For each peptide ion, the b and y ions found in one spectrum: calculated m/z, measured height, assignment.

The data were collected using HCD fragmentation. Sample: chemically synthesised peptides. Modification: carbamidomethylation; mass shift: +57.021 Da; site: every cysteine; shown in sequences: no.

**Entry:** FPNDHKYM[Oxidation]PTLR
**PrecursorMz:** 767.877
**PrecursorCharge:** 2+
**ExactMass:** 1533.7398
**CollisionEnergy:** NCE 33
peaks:
175.119; 0.53 [y1] / 245.128; 0.31 [b2]
389.251; 0.16 [y3] / 474.198; 0.59 [b4]
486.303; 0.56 [y4] / 531.282; 0.59 [y8^2]
588.795; 0.16 [y9^2] / 611.257; 0.34 [b5]
633.339; 0.25 [y5] / 645.817; 0.16 [y10^2]
694.343; 1.00 [y11^2] / 739.352; 0.41 [b6]
796.402; 0.81 [y6] / 902.416; 0.22 [b7]
924.497; 0.62 [y7] / 1061.556; 0.28 [y8]
1290.626; 0.22 [y10]
//

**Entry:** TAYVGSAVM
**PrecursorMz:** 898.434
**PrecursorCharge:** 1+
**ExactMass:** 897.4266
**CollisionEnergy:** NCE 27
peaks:
150.058; 0.02 [y1] / 173.092; 0.10 [b2]
249.127; 0.09 [y2] / 320.164; 0.09 [y3]
336.155; 1.00 [b3] / 435.224; 0.29 [b4]
492.245; 0.14 [b5] / 563.286; 0.20 [y6]
579.277; 0.17 [b6] / 650.314; 0.71 [b7]
726.349; 0.10 [y7] / 749.383; 0.28 [b8]
//

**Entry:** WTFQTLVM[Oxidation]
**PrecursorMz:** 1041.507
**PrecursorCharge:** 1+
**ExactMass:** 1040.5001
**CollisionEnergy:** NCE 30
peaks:
166.053; 0.64 [y1] / 265.122; 1.00 [y2]
288.134; 0.63 [b2] / 378.206; 0.24 [y3]
435.203; 0.13 [b3] / 479.253; 0.40 [y4]
563.261; 0.26 [b4] / 664.309; 0.44 [b5]
777.393; 0.26 [b6] / 876.461; 0.15 [b7]
//

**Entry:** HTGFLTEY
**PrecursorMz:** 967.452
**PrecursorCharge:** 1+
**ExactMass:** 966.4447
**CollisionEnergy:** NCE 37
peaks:
182.081; 0.05 [y1] / 239.114; 1.00 [b2]
296.135; 0.22 [b3] / 412.171; 0.03 [y3]
443.204; 0.41 [b4] / 556.288; 0.10 [b5]
657.336; 0.02 [b6] / 786.378; 0.02 [b7]
//